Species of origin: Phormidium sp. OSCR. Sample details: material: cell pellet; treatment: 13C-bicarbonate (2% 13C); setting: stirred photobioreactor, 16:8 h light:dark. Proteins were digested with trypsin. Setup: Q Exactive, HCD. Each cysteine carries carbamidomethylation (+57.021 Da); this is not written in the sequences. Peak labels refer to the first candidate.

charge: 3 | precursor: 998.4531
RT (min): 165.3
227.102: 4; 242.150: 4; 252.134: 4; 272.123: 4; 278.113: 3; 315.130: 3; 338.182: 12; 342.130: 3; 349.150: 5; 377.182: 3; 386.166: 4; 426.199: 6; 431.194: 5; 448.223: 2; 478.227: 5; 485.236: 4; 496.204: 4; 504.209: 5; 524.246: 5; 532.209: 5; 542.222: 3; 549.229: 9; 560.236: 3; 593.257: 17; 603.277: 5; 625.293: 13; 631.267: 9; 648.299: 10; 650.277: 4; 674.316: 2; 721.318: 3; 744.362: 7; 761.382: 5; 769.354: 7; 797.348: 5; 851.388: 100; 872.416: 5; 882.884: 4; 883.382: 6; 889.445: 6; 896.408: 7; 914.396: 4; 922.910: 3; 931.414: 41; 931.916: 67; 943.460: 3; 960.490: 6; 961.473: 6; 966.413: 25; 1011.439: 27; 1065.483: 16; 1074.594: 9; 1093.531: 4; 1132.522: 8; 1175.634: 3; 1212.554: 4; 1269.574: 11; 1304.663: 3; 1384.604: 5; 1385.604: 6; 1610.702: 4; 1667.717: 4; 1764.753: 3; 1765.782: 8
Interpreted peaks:
* 338.182 = y2
* 524.246 = y4
* 625.293 = y5
* 851.388 = y7
* 426.199 = y7++
* 966.413 = y8
* 1065.483 = y9
* 1212.554 = y10
* 1269.574 = y11
* 1384.604 = y12
* 1610.702 = y14
* 1667.717 = y15
* 1764.753 = y16
* 882.884 = y16++
* 931.414 = y17++
* 272.123 = b3
* 386.166 = b4
* 549.229 = b5
* 648.299 = b6
* 761.382 = b7
* 889.445 = b8
* 1132.522 = b11
* 922.910 = y17-NH3++
* 631.267 = b6-NH3
* 744.362 = b7-NH3
* 872.416 = b8-NH3
* 227.102 = int. PE
* 242.150 = int. LQ
* 252.134 = int. PPG
* 278.113 = int. NY
* 315.130 = int. EAN
* 342.130 = int. PED
* 349.150 = int. ANY
* 377.182 = int. NYV
* 478.227 = int. PPGPE
* 496.204 = int. PGPED
* 593.257 = int. PPGPED
* 883.382 = y16++ isotope
* 931.916 = y17++ isotope
* 1385.604 = y12 isotope
Match: AEANYVLQAGDPPGPEDGFVDPETGEYR, probability 99%
Chemical formula: C131H189N33O48
Monoisotopic mass: 2992.3363 Da
Precursor error: +0.4 ppm
Precursor neutral mass: 2992.337 Da
Residues the ladder does not order: A1-A3, A9-D11, P15-E16, P22-E23, G25-E26, Y27-R28